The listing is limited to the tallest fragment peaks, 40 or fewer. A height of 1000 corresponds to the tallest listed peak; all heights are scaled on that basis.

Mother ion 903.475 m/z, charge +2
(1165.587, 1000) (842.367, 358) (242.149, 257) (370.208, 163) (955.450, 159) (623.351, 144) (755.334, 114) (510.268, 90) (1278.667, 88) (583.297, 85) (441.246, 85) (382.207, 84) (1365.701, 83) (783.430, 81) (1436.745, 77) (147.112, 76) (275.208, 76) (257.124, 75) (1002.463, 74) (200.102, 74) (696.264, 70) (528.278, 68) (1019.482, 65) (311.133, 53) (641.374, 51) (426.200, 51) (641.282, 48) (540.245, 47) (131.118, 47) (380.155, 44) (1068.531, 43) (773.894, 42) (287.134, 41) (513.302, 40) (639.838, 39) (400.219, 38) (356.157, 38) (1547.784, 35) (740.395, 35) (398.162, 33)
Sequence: LQQASLPLLSNTNC(triox)KK (90%)
Mods: trioxidation on C14
Elemental formula: C75H132N22O27S
Calculated monoisotopic mass: 1804.9353 Da
Intensity explained: 82%
Cleavages seen: 13 of 15
Order not shown by the fragments: L1-Q2, N11-T12
Matched peaks: 147.112: y1 | 200.102: internal QA | 242.149: b2 | 257.124: internal QQ | 275.208: y2 | 287.134: internal QAS | 370.208: b3 | 400.219: internal QASL | 426.200: y3 | 441.246: b4 | 510.268: b5-H2O | 528.278: b5 | 540.245: y4 | 583.297: y10(2+) | 623.351: b6-H2O | 639.838: y11(2+) | 755.334: y6 | 773.894: y14-H2O(2+) | 842.367: y7 | 955.450: y8 | 1068.531: y9 | 1165.587: y10 | 1278.667: y11 | 1365.701: y12 | 1436.745: y13 | 1547.784: y14-NH3

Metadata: The protease used was trypsin. The spectra were recorded with HCD fragmentation.